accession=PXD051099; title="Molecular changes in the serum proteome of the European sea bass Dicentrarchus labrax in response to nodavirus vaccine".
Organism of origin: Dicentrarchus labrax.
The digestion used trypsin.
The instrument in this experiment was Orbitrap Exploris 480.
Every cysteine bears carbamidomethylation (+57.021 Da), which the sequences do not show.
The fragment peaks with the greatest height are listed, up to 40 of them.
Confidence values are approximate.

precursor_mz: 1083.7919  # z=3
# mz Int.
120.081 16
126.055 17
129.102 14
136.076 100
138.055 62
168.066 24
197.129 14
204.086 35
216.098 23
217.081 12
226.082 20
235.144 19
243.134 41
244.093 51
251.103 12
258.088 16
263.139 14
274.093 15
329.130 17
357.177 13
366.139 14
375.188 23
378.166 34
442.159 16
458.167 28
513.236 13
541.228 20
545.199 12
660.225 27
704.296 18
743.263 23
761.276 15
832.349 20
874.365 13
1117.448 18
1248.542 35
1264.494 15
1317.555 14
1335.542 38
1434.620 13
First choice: VYDYYQTSDEAVTDYTSPCAESDTINEL
Match probability: 90%
PTMs: only the fixed ones
Calculated mass: 3248.3503 Da
Mass error: +1.1 ppm
Explained intensity: 69%
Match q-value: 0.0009
Organism: Dicentrarchus labrax
Peak assignments:
136.076  immonium Y
244.093  NE internal
243.134  y_2-H2O+
1335.542  b_11+
1248.542  y_11+
378.166  b_3+
458.167  PCAE internal
660.225  PCAESD internal
216.098  NE-CO internal
375.188  y_3+
226.082  NE-H2O internal
541.228  b_4+
832.349  b_6+
235.144  a_2+
704.296  b_5+
1117.448  b_9-H2O+
329.130  PCA internal
442.159  YDY internal
1264.494  b_10+
1317.555  y_12-H2O+
263.139  b_2+
1434.620  b_12+
513.236  a_4+
357.177  y_3-H2O+
217.081  TD internal
545.199  PCAES internal